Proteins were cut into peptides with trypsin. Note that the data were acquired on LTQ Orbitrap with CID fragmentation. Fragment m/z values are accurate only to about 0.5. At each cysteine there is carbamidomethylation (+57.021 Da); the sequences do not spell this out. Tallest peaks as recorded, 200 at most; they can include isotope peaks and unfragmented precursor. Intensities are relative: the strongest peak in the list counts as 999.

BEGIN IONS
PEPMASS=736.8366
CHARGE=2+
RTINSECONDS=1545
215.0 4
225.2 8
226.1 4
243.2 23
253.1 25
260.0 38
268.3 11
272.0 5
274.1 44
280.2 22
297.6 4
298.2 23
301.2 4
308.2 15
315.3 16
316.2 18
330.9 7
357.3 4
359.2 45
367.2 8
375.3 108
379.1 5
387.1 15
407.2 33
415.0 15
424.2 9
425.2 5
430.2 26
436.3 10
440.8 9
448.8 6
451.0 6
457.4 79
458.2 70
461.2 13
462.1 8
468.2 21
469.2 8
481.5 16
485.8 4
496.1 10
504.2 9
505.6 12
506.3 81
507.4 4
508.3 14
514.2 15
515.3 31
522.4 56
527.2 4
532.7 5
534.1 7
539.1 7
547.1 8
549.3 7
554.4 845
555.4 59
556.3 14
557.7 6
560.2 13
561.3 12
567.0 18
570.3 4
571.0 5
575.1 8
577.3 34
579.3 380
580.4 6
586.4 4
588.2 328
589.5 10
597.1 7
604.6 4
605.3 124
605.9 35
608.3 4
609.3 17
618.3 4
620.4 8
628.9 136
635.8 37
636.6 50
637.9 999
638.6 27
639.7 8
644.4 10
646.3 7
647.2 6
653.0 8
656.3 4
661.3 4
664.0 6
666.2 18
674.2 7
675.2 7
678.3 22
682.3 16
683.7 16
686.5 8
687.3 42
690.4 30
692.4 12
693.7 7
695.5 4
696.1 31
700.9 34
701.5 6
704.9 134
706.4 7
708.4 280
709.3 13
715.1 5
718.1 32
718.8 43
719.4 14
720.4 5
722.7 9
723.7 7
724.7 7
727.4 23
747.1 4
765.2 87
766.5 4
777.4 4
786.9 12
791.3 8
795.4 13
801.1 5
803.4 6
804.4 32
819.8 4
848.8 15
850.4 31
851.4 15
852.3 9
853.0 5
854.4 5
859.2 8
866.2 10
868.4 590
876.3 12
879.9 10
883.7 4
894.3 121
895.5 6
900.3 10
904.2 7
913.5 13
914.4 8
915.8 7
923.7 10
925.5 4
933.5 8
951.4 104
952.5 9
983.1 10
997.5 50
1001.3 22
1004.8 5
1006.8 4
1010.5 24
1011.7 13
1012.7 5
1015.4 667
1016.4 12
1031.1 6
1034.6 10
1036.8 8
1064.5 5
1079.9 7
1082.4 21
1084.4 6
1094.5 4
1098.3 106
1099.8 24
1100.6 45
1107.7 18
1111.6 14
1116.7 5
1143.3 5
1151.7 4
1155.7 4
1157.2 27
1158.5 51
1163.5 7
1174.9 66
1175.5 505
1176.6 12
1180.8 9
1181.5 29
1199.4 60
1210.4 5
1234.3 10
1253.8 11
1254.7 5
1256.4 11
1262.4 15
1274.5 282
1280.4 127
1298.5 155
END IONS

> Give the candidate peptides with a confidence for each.
  VVVCFCEGM(ox)TVR	99%

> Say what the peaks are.
y2 at 274.1; y3 at 375.3; y5 at 579.3; y6 at 708.4; y7 at 868.4; y8 at 1015.4; y9 at 1175.5; y9²⁺ at 588.2; y10 at 1274.5; y10²⁺ at 637.9; y11²⁺ at 687.3; b3 at 298.2; b5 at 605.3; b6 at 765.2; b7 at 894.3; b8 at 951.4; b9 at 1098.3; b10 at 1199.4; b11 at 1298.5; y7-H2O at 850.4; y8-H2O at 997.5; y9-NH3 at 1158.5; y10-H2O²⁺ at 628.9; b3-H2O at 280.2; b10-H2O at 1181.5; b11-H2O at 1280.4; a4 at 430.2; a5 at 577.3; y5 iso1 at 580.4; y6 iso1 at 709.3; y7-H2O iso1 at 851.4; b7 iso1 at 895.5; b8 iso1 at 952.5; y8 iso1 at 1016.4; y9 iso1 at 1176.6